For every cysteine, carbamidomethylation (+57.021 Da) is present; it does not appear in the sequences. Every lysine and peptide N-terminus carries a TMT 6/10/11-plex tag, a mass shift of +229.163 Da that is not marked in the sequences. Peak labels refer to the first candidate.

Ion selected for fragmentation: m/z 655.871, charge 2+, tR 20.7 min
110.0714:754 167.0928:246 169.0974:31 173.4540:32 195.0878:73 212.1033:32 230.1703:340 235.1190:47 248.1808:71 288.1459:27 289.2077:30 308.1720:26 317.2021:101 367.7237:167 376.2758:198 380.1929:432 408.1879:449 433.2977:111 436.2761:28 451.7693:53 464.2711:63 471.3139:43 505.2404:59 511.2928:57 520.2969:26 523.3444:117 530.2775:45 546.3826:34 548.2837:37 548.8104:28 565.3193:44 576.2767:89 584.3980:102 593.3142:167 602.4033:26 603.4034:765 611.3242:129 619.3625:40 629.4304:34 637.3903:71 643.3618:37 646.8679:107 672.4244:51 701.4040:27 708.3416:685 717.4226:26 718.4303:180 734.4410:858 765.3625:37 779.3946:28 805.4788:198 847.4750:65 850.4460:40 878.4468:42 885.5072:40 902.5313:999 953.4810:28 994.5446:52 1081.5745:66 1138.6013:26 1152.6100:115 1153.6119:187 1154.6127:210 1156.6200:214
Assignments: 376.2758 -> y1 | 433.2977 -> y2 | 546.3826 -> y3 | 603.4034 -> y4 | 718.4303 -> y5 | 847.4750 -> y6 | 994.5446 -> y7 | 317.2021 -> b1 | 464.2711 -> b2 | 593.3142 -> b3 | 708.3416 -> b4 | 765.3625 -> b5 | 878.4468 -> b6 | 701.4040 -> y5-NH3 | 289.2077 -> a1 | 436.2761 -> a2 | 565.3193 -> a3 | 850.4460 -> a6 | 646.8679 -> p-H2O(2+) | 230.1703 -> intact tag
Candidate: SFEN[+0.9840]GIGK
Conf.: firm
Modifications: deamidation on N4
Molecular formula: C53[13C]8H97N11[15N]2O18
Calculated monoisotopic mass: 1309.7284 Da
Matched intensity: 33%
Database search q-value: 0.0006
Taxon: Homo sapiens
Order not shown by the fragments: none

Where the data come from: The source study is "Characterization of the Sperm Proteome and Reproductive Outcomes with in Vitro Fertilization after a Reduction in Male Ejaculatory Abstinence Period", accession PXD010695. Sample from Homo sapiens. Experimental condition: material: sperm from semen; clinical group: normal. The digesting enzyme was trypsin. Precursors were fragmented using HCD; instrument: Orbitrap Fusion.